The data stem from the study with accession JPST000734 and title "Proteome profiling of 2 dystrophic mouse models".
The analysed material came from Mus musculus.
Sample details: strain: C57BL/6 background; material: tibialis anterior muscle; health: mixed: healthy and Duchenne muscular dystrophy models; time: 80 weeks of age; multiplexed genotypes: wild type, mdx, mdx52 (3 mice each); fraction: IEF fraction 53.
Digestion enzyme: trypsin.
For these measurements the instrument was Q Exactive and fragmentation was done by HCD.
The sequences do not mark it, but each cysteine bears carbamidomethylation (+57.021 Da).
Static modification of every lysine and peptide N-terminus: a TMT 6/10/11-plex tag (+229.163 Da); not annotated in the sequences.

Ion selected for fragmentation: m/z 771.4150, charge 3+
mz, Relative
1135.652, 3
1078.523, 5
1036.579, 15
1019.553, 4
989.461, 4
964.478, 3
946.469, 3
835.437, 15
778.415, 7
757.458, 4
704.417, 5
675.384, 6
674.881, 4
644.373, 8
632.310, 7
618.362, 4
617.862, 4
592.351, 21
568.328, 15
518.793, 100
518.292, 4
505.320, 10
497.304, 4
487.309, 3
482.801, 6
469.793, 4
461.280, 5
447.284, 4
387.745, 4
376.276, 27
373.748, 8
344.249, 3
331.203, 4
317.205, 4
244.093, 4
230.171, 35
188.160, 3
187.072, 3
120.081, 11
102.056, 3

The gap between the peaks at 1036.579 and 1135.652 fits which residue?
With a residue mass of 99.068, valine (V) matches the gap of 99.073.

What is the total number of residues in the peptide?
16 residues in total.

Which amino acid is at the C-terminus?
Lysine [K].

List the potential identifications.
RQFIFDVVNEGGESEK [high, 99%]

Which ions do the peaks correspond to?
immonium E 102.056; immonium F 120.081; internal EG 187.072; tag ion 230.171; internal NE 244.093; b3++ 331.203; y1 376.276; b4++ 387.745; b5++ 461.280; y2-H2O 487.309; b2-NH3 497.304; y2 505.320; b6++ 518.793; b7++ 568.328; y3 592.351; b8++ 617.862; b8++ iso1 618.362; b3-NH3 644.373; b9++ 674.881; b9++ iso1 675.384; b4-NH3 757.458; y5 778.415; y6 835.437; y7-H2O 946.469; y7 964.478; b6-NH3 1019.553; b6 1036.579; y8 1078.523; b7 1135.652

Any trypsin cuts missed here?
Missed sites: 1, after R1.

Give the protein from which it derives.
Ryanodine receptor 1 (Ryr1, E9PZQ0), residues 4218 to 4233.

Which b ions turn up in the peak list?
b3, b4, b5, b6, b7, b8 and b9.